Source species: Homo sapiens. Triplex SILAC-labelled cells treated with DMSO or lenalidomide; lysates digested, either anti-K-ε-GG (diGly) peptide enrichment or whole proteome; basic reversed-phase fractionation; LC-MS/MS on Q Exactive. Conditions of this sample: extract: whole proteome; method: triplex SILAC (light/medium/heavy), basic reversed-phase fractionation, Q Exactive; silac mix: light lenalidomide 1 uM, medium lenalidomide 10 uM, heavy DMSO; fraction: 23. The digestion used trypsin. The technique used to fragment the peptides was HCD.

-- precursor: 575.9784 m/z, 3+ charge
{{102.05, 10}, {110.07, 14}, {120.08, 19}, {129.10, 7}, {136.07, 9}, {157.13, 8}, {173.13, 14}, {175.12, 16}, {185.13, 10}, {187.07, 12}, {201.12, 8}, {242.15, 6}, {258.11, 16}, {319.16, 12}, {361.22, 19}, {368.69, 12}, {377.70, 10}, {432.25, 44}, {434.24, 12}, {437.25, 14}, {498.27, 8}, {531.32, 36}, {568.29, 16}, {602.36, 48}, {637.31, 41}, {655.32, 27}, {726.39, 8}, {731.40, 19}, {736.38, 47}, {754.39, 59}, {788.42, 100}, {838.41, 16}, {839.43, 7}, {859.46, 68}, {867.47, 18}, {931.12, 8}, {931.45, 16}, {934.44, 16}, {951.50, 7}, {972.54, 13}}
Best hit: HSVLMSVIAGEAVASVR
How sure: 99%
Alternative assignments: none found
Modified residues: none
Calculated mass: 1724.9243 Da
Error: -6.3 ppm
Share of listed intensity explained: 85%
Backbone bonds with an ion: 12 of 16
Protein: Lysine-specific histone demethylase 2 (KDM1B, Q8NB78)
Position in protein: 706-722
Organism: Homo sapiens
Fragment matches: E immonium (102.05) | H immonium (110.07) | IA-CO internal (157.13) | y1 (175.12) | IA internal (185.13) | GE internal (187.07) | IAG internal (242.15) | AGE internal (258.11) | b6-H2O++ (319.16) | y3 (361.22) | b7-H2O++ (368.69) | b7++ (377.70) | y4 (432.25) | b8++ (434.24) | b4 (437.25) | b10++ (498.27) | y5 (531.32) | b5 (568.29) | y6 (602.36) | b6-H2O (637.31) | b6 (655.32) | a7 (726.39) | y7 (731.40) | b7-H2O (736.38) | b7 (754.39) | y8 (788.42) | y9 (859.46) | b8 (867.47) | y10 (972.54)